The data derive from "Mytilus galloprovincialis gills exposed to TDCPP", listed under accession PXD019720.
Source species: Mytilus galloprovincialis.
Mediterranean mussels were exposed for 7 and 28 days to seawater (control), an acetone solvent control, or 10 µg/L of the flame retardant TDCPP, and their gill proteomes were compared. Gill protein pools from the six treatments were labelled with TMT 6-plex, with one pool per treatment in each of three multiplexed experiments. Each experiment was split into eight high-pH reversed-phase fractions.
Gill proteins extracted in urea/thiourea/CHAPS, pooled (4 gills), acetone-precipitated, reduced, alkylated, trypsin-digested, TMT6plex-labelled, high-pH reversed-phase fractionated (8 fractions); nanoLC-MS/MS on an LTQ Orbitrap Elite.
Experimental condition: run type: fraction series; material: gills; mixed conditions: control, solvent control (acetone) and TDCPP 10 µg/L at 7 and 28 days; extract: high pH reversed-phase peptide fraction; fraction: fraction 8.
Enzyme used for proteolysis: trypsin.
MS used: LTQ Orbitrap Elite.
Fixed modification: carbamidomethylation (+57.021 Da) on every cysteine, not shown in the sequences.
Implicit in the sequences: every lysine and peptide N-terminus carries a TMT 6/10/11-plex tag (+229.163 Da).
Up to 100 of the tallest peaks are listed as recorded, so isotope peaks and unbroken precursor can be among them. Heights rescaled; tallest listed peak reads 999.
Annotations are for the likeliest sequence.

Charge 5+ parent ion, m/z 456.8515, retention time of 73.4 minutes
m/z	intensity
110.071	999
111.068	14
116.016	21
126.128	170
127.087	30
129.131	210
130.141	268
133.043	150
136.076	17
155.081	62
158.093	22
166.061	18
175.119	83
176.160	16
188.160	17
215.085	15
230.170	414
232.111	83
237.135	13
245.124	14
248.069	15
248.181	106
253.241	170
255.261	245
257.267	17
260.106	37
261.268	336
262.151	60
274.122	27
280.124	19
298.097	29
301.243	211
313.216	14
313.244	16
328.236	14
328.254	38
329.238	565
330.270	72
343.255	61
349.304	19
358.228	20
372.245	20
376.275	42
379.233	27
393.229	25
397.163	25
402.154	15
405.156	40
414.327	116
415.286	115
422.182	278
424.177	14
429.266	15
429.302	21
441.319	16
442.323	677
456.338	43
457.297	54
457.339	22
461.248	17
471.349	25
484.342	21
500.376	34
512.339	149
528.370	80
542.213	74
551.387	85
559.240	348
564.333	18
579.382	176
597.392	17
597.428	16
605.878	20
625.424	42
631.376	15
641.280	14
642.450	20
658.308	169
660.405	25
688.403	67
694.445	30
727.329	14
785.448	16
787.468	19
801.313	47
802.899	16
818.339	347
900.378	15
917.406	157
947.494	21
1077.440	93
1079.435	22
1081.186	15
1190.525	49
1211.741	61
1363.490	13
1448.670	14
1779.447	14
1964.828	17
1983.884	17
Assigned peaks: imm(H) at 110.071; reporter ion at 126.128; int(PG-CO) at 127.087; reporter ion at 129.131; reporter ion at 130.141; imm(C(cam)) at 133.043; int(PG) at 155.081; y1-NH3 at 158.093; y1 at 175.119; cleaved tag at 230.170; int(CV-CO) at 232.111; int(VH) at 237.135; y2-NH3 at 245.124; int(CS) at 248.069; int(CV) at 260.106; y2 at 262.151; int(LC) at 274.122; y4²⁺ at 280.124; int(HC) at 298.097; a1 at 301.243; b1 at 329.238; b5-H2O²⁺ at 358.228; int(CVH) at 397.163; y3-NH3 at 405.156; a2 at 414.327; int(GK) at 415.286; y3 at 422.182; b2 at 442.323; int(KL) at 471.349; int(PGK) at 512.339; int(GKL) at 528.370; y4-NH3 at 542.213; a3 at 551.387; y4 at 559.240; b3 at 579.382; int(PGKL) at 625.424; int(KLC) at 631.376; y5-NH3 at 641.280; y5 at 658.308; int(GKLC) at 688.403; int(PGKLC) at 785.448; y6-NH3 at 801.313; y11²⁺ at 802.899; y6 at 818.339; y7-NH3 at 900.378; y7 at 917.406; y8 at 1077.440; y9 at 1190.525
Leading candidate: VLHPGKLCVCVHCSR
Reliability: confident, 99%
Elemental formula: C92[13C]8H168N28[15N]2O24S3
Calculated monoisotopic mass: 2279.2219 Da
Mass error: -0.3 ppm
Cleavages seen: 13 of 14
Source protein: Myticin A protein (MGAL_10B094620, A0A8B6EGG6)
Measured neutral mass: 2279.221 Da
Stretches of unproven order: G5-K6